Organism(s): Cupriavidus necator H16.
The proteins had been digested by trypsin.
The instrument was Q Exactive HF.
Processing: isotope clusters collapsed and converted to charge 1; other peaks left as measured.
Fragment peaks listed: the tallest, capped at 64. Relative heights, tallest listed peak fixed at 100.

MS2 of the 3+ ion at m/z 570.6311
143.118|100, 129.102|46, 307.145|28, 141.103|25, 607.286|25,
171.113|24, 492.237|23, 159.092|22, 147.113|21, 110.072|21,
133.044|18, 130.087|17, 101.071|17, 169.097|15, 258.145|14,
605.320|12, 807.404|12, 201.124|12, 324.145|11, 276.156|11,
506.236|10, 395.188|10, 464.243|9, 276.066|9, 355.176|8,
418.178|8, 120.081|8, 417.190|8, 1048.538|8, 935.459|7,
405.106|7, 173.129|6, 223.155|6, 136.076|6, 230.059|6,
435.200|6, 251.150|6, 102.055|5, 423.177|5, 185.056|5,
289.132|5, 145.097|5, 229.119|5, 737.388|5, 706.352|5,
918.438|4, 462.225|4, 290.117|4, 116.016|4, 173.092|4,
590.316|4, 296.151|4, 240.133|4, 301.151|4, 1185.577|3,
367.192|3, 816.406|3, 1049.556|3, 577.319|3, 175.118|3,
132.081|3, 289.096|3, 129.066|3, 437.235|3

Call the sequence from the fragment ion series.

The precursor ion at m/z 570.6311 carries charge 3+, so its neutral mass is 1708.871 Da.

y series | from C-terminus | start H2O + H+ (19.018):
y1 147.113: +128.095 = K
y2 307.145: +160.032 = C(+57.02)
y3 435.200: +128.055 = Q
y4 506.236: +71.036 = A
y5 607.286: +101.050 = T
y6 706.352: +99.066 = V
y7 807.404: +101.052 = T
y8 935.459: +128.055 = Q
y9 1048.538: +113.079 = L/I
Subtracting the last y ion from MH+: 661.34 = a gap of unknown composition

From these steps alone: <661.34>LQTVTAQC(cam)K. L is written for L/I.

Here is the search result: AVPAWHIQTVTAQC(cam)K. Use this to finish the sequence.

661.34 = AVPAWH (calculated 661.334)
Calculated mass 1708.872 Da; observed 1708.871 Da.

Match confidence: 99%
Fragment annotation: 143.118: a2; 129.102: y1-H2O; 307.145: y2; 141.103: int(PA-CO); 607.286: y5; 171.113: b2; 492.237: int(PAWH); 159.092: imm. W; 147.113: y1; 110.072: imm. H; 133.044: imm. C(cam); 130.087: y1-NH3; 101.071: imm. Q; 169.097: int(PA); 605.320: int(PAWHI); 807.404: y7; 201.124: int(TV); 324.145: int(WH); 506.236: y4; 355.176: int(PAW); 418.178: y3-NH3; 417.190: y3-H2O; 1048.538: y9; 935.459: y8; 173.129: int(TV-CO); 223.155: int(HI-CO); 435.200: y3; 251.150: int(HI); 289.132: y2-H2O; 145.097: int(TA-CO); 706.352: y6; 918.438: y8-NH3; 290.117: y2-NH3; 173.092: int(TA); 296.151: int(WH-CO); 301.151: int(TAQ); 289.096: int(QC(cam))